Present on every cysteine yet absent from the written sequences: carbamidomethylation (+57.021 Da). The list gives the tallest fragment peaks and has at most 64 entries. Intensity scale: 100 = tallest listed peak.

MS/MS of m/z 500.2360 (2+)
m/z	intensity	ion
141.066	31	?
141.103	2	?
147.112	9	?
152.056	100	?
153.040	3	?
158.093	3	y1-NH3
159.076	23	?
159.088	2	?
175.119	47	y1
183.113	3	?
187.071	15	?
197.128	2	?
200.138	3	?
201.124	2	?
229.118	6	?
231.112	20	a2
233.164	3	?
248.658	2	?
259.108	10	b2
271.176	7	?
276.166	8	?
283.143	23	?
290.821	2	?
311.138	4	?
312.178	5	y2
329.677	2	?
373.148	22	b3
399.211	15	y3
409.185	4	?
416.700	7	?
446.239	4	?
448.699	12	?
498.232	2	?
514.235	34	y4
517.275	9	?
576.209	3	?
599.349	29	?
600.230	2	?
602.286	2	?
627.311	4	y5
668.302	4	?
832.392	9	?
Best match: (-17.03)-QFNLDSHR
Confidence in the match: firm, 99%
Lower-ranked matches: none close
Calculated monoisotopic mass: 998.4570 Da
Error: +0.5 ppm

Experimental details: Sample source (organism): Caenorhabditis elegans. Sample details: material: whole worm lysate, RNA bait pulldown; time: gravid adult; medium: NGM plates with E. coli HB101. The peptides come from proteins digested with trypsin. Recorded on Q Exactive. Fragment m/z values are singly charged equivalents where a charge could be assigned, and as recorded otherwise.